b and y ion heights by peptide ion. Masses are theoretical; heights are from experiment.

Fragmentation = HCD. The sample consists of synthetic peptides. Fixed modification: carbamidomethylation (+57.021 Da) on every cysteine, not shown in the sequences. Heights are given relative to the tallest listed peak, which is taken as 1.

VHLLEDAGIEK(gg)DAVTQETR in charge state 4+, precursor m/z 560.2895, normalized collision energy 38
> 175.119 / 0.190 y1
> 237.135 / 0.510 b2
> 276.167 / 0.380 y2
> 317.661 / 0.090 y5++
> 350.219 / 0.480 b3
> 405.209 / 0.330 y3
> 463.303 / 0.130 b4
> 533.268 / 0.460 y4
> 581.297 / 0.060 y9++
> 592.345 / 0.140 b5
> 634.315 / 1.000 y5
> 707.372 / 0.360 b6
> 733.384 / 0.170 y6
> 778.409 / 0.120 b7
> 804.421 / 0.170 y7
> 835.431 / 0.440 b8
> 919.448 / 0.290 y8
> 948.515 / 0.130 b9
> 1077.557 / 0.090 b10

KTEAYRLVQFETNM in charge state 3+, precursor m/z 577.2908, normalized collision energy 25
> 150.058 / 0.557 y1
> 264.101 / 0.186 y2
> 365.149 / 0.071 y3
> 481.277 / 0.114 b8++
> 545.306 / 0.414 b9++
> 618.840 / 0.343 b10++
> 683.362 / 1.000 b11++
> 733.886 / 0.571 b12++
> 790.907 / 0.729 b13++
> 961.547 / 0.043 b8
> 1089.605 / 0.029 b9

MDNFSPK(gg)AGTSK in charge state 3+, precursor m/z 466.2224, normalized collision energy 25
> 147.113 / 0.050 y1
> 234.145 / 0.060 y2
> 247.075 / 0.150 b2
> 335.193 / 0.050 y3
> 353.198 / 0.030 y6++
> 361.118 / 0.140 b3
> 392.214 / 0.230 y4
> 401.725 / 1.000 y7++
> 445.241 / 0.240 y8++
> 463.251 / 0.530 y5
> 467.708 / 0.020 b7++
> 508.186 / 0.120 b4
> 518.775 / 0.140 y9++
> 575.796 / 0.110 y10++
> 595.218 / 0.160 b5
> 633.310 / 0.380 y11++
> 692.271 / 0.020 b6
> 705.389 / 0.090 y6
> 802.442 / 0.420 y7
> 889.474 / 0.210 y8
> 1036.542 / 0.030 y9

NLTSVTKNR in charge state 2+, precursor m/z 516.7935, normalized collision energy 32
> 175.119 / 0.070 y1
> 228.134 / 0.200 b2
> 289.162 / 0.040 y2
> 309.190 / 0.020 y5++
> 329.182 / 0.060 b3
> 352.706 / 0.070 y6++
> 403.230 / 0.240 y7++
> 417.257 / 0.060 y3
> 459.772 / 0.100 y8++
> 518.305 / 0.240 y4
> 617.373 / 0.160 y5
> 704.405 / 0.530 y6
> 805.453 / 1.000 y7

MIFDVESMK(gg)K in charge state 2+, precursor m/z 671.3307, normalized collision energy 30
> 147.113 / 0.050 y1
> 245.132 / 0.470 b2
> 389.251 / 0.160 y2
> 392.200 / 0.050 b3
> 418.221 / 0.030 y6++
> 507.227 / 0.120 b4
> 520.291 / 0.080 y3
> 549.268 / 0.110 y8++
> 605.810 / 0.030 y9++
> 606.296 / 0.030 b5
> 607.323 / 0.290 y4
> 735.338 / 0.020 b6
> 736.366 / 0.430 y5
> 835.434 / 0.310 y6
> 950.461 / 0.460 y7
> 1097.530 / 1.000 y8
> 1210.614 / 0.070 y9

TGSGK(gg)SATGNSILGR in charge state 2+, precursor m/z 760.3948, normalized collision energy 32
> 159.076 / 0.060 b2
> 175.119 / 0.050 y1
> 232.140 / 0.190 y2
> 246.108 / 0.020 b3
> 303.130 / 0.020 b4
> 345.224 / 0.130 y3
> 458.309 / 0.050 y4
> 545.268 / 0.110 b5
> 545.341 / 0.060 y5
> 609.333 / 0.060 y11++
> 632.300 / 0.040 b6
> 637.844 / 0.050 y12++
> 659.383 / 0.060 y6
> 681.360 / 0.050 y13++
> 716.405 / 0.280 y7
> 804.385 / 0.030 b8
> 817.453 / 0.420 y8
> 888.490 / 0.400 y9
> 975.522 / 1.000 y10
> 1175.565 / 0.020 b12
> 1217.660 / 0.080 y11
> 1274.681 / 0.030 y12
> 1361.713 / 0.020 y13

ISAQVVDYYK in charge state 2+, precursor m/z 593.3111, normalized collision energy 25
> 147.113 / 0.090 y1
> 201.123 / 0.600 b2
> 272.160 / 0.050 b3
> 310.176 / 0.130 y2
> 400.219 / 0.190 b4
> 457.735 / 0.090 y7++
> 473.239 / 0.170 y3
> 493.253 / 0.170 y8++
> 499.287 / 0.140 b5
> 536.769 / 0.070 y9++
> 588.266 / 0.280 y4
> 598.356 / 0.040 b6
> 687.335 / 0.720 y5
> 713.383 / 0.030 b7
> 786.403 / 0.860 y6
> 876.446 / 0.020 b8
> 914.462 / 0.400 y7
> 985.499 / 0.950 y8
> 1039.510 / 0.020 b9
> 1072.531 / 1.000 y9

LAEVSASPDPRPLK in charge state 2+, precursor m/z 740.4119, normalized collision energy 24
> 147.113 / 0.020 y1
> 314.171 / 0.140 b3
> 357.250 / 0.020 y3
> 413.239 / 0.060 b4
> 455.261 / 0.010 y8++
> 500.271 / 0.060 b5
> 534.296 / 0.020 y10++
> 571.309 / 0.060 b6
> 583.830 / 0.080 y11++
> 610.404 / 1.000 y5
> 648.351 / 0.080 y12++
> 658.341 / 0.150 b7
> 683.870 / 0.040 y13++
> 822.483 / 0.170 y7
> 870.420 / 0.340 b9
> 909.515 / 0.160 y8
> 980.552 / 0.080 y9
> 1067.584 / 0.240 y10
> 1123.574 / 0.020 b11
> 1166.653 / 0.050 y11
> 1295.695 / 0.020 y12

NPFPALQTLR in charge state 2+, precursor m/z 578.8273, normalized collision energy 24
> 175.119 / 0.010 y1
> 212.103 / 0.140 b2
> 359.171 / 0.390 b3
> 389.251 / 0.020 y3
> 399.745 / 0.180 y7++
> 473.279 / 0.350 y8++
> 517.309 / 0.050 y4
> 521.806 / 0.130 y9++
> 630.393 / 0.040 y5
> 701.430 / 0.060 y6
> 798.483 / 1.000 y7
> 945.552 / 0.120 y8